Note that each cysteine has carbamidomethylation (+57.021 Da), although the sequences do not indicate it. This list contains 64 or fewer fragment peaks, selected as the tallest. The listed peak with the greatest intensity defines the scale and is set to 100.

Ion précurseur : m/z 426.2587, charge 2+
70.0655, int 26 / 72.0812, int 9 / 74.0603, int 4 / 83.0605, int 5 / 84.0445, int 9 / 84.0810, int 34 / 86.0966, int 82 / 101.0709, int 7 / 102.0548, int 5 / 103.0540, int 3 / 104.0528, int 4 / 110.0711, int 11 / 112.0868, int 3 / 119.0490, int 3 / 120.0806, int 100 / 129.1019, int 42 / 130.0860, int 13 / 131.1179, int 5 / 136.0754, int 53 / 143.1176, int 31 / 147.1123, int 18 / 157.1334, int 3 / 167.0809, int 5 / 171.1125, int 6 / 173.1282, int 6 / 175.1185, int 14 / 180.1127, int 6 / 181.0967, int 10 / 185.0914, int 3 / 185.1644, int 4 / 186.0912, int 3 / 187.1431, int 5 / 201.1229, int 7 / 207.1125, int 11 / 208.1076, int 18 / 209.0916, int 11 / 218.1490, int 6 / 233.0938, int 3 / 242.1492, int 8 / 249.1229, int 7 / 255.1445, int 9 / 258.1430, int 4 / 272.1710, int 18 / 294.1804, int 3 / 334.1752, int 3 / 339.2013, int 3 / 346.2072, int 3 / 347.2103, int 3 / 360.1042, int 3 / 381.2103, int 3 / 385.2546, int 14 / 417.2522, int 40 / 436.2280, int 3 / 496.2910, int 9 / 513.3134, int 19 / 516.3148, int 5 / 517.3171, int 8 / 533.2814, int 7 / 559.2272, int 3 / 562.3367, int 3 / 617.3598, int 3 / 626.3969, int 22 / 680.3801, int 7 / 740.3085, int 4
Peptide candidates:
1. QPIQLPR: very high
Modified residues: none | Elemental formula: C38H66N12O10 | Mass error: +0.4 ppm | Intensity explained: 38% | Backbone bonds with an ion: 5 of 6 | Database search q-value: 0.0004 | Neutral mass: 850.503 Da
Annotation:
y1: 175.1185
y2: 272.1710
y3: 385.2546
y4: 513.3134
y5: 626.3969
b3: 339.2013
y2-NH3: 255.1445
y4-NH3: 496.2910
b2-H2O: 208.1076
b2-NH3: 209.0916
b5-H2O: 562.3367
a1: 101.0709
prec-H2O++: 417.2522
immonium P: 70.0655
immonium Q-NH3: 84.0445
immonium L/I: 86.0966
immonium R-NH3: 112.0868

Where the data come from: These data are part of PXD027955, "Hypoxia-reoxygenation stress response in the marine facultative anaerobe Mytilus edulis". The origin of the sample is Mytilus edulis. Proteolytic enzyme: trypsin. Spectra were acquired on Q Exactive.